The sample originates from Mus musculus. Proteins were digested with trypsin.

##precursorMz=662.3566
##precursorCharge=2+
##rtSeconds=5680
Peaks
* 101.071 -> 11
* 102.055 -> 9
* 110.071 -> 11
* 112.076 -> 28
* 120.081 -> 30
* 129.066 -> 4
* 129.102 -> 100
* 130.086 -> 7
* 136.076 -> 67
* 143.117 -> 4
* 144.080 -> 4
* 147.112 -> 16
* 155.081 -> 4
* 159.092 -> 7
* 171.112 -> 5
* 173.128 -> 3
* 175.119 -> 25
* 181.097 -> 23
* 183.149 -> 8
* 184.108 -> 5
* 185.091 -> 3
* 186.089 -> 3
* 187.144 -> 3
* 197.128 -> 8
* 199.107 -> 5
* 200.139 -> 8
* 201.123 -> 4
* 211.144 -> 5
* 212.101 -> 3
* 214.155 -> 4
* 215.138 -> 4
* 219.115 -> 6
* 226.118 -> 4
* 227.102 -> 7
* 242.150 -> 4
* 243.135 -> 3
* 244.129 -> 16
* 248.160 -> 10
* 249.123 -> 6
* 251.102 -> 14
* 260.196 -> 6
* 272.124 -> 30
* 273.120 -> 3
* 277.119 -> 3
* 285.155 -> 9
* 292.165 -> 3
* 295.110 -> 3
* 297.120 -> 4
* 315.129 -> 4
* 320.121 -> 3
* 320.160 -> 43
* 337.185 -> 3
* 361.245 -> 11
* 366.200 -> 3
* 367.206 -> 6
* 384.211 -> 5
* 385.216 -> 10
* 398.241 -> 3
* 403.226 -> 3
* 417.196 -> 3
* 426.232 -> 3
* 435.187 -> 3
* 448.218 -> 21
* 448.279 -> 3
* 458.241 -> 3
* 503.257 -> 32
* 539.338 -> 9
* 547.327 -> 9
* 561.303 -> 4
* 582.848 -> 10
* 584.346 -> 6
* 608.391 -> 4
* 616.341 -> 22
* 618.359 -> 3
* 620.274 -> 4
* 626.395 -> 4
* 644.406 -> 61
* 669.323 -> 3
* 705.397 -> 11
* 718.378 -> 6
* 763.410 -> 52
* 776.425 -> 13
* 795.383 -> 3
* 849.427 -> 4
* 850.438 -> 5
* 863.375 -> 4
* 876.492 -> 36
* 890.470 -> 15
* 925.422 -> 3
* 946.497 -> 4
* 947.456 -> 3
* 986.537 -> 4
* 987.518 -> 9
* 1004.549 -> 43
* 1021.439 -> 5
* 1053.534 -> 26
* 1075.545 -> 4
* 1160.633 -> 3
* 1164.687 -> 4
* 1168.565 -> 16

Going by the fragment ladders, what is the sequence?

From precursor m/z 662.3566 and charge 2+, the neutral mass comes to 1322.699 Da.

Take water plus a proton (19.018) as the start and read the y series from the C-terminus:
y1 175.119: +156.101 = R
y 503.257: +328.138 = a stretch of undetermined residues
y 616.341: +113.084 = L/I
y 763.410: +147.069 = F
y 876.492: +113.082 = L/I
y 1004.549: +128.057 = Q
y 1160.633: +156.084 = a gap, perhaps R, or G + V
Between the last y ion and the whole peptide (MH+): 163.07 = Y

b series, N-terminal residue first, counted from a proton (1.007):
b2 320.160: +319.153 = a gap, perhaps R + Y
b3 448.218: +128.058 = Q
b4 561.303: +113.085 = L/I

These steps get as far as Y(156.084 Da)QLFL(328.138 Da)R, leaving the gaps open. I and L are not distinguished.

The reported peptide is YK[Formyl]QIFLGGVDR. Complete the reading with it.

156.084 = K[Formyl] (calculated 156.090)
328.138 = GGVD (calculated 328.138)
Total: 1322.698 Da calculated, 1322.699 Da from the precursor.

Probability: 0.85
Ions assigned: y1 (175.119), y5 (503.257), y6 (616.341), y7 (763.410), y8 (876.492), y9 (1004.549), y10 (1160.633), b2 (320.160), b3 (448.218), b4 (561.303), y2-NH3 (273.120), y9-H2O (986.537), y9-NH3 (987.518), a2 (292.165), GVD internal (272.124), K[Formyl]QI internal (398.241), Q immonium (101.071), F immonium (120.081), Y immonium (136.076)